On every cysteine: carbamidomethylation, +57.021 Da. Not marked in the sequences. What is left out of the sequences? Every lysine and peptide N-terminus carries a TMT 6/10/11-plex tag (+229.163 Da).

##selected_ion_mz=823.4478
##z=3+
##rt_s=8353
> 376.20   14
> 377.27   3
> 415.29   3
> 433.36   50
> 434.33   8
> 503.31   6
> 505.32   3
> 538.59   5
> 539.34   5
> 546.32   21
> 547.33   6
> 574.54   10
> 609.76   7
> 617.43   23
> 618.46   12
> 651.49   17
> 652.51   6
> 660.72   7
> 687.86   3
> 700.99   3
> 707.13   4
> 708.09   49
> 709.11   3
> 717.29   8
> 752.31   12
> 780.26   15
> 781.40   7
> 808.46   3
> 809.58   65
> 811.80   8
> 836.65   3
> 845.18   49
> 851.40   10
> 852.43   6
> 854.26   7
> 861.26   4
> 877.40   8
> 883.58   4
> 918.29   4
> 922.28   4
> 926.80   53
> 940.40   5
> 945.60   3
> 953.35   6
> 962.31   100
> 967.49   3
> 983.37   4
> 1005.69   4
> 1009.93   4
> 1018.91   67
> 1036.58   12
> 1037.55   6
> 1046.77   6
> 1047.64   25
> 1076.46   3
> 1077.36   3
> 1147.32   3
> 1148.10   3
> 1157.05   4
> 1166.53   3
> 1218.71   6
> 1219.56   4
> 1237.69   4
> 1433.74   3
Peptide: M[Oxidation]SMPEALAAATINAAYALGK (0.65) / MSM[Oxidation]PEALAAATINAAYALGK (0.30)
Taxon: Mus musculus
Labelled peaks, taking the likeliest candidate:
mz,ion
376.20,y1
433.36,y2
546.32,y3
617.43,y4
851.40,y6
1036.58,y8
1076.46,b8
574.54,b9++
1218.71,b10
609.76,b10++
809.58,b14++
845.18,b15++
926.80,b16++
962.31,b17++
1018.91,b18++
415.29,y2-H2O
651.49,b11-H2O++
708.09,b12-H2O++
780.26,y5 or y14-H2O++
434.33,y2 13C
547.33,y3 13C
618.46,y4 13C
852.43,y6 13C
1037.55,y8 13C
1077.36,b8 13C
1219.56,b10 13C

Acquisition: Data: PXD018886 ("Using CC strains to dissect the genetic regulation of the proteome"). The sample was obtained from Mus musculus. Liver proteomes from male and female mice of 58 Collaborative Cross inbred strains were profiled to study genetic and sex regulation of protein abundance and map protein QTLs. Samples were multiplexed in twelve TMT11plex sets with a pooled reference channel, each fractionated before LC-MS/MS. Sample conditions: material: liver; strain: Collaborative Cross inbred strains (mixed); mixed: 10 Collaborative Cross mice of both sexes plus pooled reference channel. Protease for the digest: trypsin. Instrument: Orbitrap Fusion Lumos (fragmentation by CID). MS2 resolution: low (0.5 m/z tolerance).